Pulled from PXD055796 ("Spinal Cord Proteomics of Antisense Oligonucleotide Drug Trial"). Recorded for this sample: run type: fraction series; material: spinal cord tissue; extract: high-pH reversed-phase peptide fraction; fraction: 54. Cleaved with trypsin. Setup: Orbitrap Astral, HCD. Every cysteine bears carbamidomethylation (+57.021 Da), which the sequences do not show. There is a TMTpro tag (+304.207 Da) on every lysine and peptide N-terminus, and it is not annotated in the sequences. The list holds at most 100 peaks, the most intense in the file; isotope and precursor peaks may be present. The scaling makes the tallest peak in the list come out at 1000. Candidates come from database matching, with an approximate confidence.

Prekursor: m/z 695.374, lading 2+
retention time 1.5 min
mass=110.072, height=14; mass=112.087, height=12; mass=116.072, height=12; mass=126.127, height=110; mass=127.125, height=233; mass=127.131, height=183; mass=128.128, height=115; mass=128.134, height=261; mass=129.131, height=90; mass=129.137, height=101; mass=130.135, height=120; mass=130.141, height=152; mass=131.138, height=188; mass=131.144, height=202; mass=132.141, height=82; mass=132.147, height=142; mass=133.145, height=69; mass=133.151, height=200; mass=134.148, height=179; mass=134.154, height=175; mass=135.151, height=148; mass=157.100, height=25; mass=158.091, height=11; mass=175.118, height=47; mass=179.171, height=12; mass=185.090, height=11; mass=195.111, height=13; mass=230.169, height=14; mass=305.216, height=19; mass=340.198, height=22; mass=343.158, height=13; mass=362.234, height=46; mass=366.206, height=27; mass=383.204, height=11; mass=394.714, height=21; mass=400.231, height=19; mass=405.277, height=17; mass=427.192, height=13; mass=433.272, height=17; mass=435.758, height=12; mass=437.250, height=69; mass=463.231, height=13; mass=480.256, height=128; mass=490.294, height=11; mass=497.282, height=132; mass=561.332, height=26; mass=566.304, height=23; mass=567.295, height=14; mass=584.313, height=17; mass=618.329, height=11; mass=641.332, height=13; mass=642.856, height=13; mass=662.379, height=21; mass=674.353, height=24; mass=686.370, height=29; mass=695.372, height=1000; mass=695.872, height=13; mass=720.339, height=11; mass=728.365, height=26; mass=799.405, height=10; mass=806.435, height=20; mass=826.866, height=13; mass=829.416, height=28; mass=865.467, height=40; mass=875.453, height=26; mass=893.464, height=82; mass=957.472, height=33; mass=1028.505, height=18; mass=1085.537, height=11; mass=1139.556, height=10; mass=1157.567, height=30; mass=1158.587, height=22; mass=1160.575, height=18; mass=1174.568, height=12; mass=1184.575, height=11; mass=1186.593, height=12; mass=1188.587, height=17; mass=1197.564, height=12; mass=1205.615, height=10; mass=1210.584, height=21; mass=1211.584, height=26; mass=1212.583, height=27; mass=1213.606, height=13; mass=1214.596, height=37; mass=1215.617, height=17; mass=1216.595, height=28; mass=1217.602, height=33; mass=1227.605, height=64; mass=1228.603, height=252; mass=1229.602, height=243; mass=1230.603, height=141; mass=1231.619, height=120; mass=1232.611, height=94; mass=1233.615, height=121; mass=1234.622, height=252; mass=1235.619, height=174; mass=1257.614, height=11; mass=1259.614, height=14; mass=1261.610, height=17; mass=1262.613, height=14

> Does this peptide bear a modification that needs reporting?
No reportable modification.

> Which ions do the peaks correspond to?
[(175.118, "y(1) +R"), (400.231, "y(4) +PAG"), (497.282, "y(5) +P"), (584.313, "y(6) +S"), (641.332, "y(7) +G"), (728.365, "y(8) +S"), (829.416, "y(9) +T"), (957.472, "y(11) +GA"), (1028.505, "y(12) +A"), (362.234, "b(1) +G"), (433.272, "b(2) +A"), (490.294, "b(3) +G"), (561.332, "b(4) +A"), (662.379, "b(5) +T"), (806.435, "b(7) +SG"), (893.464, "b(8) +S"), (1215.617, "b(12)"), (158.091, "y(1)-NH3"), (383.204, "y(4)-NH3"), (480.256, "y(5)-NH3"), (566.304, "y(6)-H2O"), (567.295, "y(6)-NH3"), (875.453, "b(8)-H2O"), (405.277, "a(2)"), (865.467, "a(8)"), (686.370, "prec-H2O^2+"), (695.372, "prec^2+"), (112.087, "immonium R-NH3"), (305.216, "intact tag"), (126.127, "tag reporter"), (127.125, "tag reporter"), (127.131, "tag reporter"), (128.128, "tag reporter"), (128.134, "tag reporter"), (129.131, "tag reporter"), (129.137, "tag reporter"), (130.135, "tag reporter"), (130.141, "tag reporter"), (131.138, "tag reporter"), (131.144, "tag reporter"), (132.141, "tag reporter"), (132.147, "tag reporter"), (133.145, "tag reporter"), (133.151, "tag reporter"), (134.148, "tag reporter"), (134.154, "tag reporter"), (135.151, "tag reporter"), (695.872, "prec^2+ M+1")]

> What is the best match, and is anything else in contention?
1. GAGATSGSPPAGR	0.99

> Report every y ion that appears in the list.
y1, y4, y5, y6, y7, y8, y9, y11 and y12.

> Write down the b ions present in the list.
b1, b2, b3, b4, b5, b7, b8 and b12.

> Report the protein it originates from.
Methylated-DNA--protein-cysteine methyltransferase (MGMT, P16455), residues 194 to 206.

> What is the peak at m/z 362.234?
The identity of the m/z 362.234 peak is b(1): the first residue (G), charge 1+.